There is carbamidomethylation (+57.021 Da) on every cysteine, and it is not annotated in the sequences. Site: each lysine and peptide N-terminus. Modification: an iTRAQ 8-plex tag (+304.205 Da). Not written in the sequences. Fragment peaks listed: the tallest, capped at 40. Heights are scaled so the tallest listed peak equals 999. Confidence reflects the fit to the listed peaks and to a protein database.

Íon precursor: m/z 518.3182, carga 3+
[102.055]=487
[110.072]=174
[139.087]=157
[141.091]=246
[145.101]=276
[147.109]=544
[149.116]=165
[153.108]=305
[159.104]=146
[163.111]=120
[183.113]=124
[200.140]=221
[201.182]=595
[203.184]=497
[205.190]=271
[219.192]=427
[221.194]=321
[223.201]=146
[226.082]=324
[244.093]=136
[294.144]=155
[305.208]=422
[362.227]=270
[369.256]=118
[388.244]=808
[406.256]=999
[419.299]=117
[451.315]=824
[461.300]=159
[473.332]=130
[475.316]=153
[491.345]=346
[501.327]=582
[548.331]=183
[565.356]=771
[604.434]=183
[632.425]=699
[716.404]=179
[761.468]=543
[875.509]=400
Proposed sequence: TLIENLNK, probability 0.99
Modified residues: only the fixed ones
Chemical formula: C55[13C]14H121N17[15N]2O20
Monoisotopic mass: 1551.9446 Da
Mass error: -7.6 ppm
Matched intensity: 50%
Annotated peaks: y1 (451.315), y2 (565.356), b1 (406.256), b3 (632.425), b4 (761.468), b5 (875.509), y2-NH3 (548.331), b2-H2O (501.327), a2 (491.345), a3 (604.434), internal-EN-H2O (226.082), internal-EN (244.093), immonium E (102.055), tag ion (305.208)

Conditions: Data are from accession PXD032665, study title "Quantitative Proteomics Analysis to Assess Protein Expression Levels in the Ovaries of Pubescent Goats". Sample from Capra hircus. Sample details: strain: Anhui white goat; material: ovary; itraq mix: prepubertal and pubertal ovaries. Protein cleavage by trypsin. Recorded on Q Exactive HF.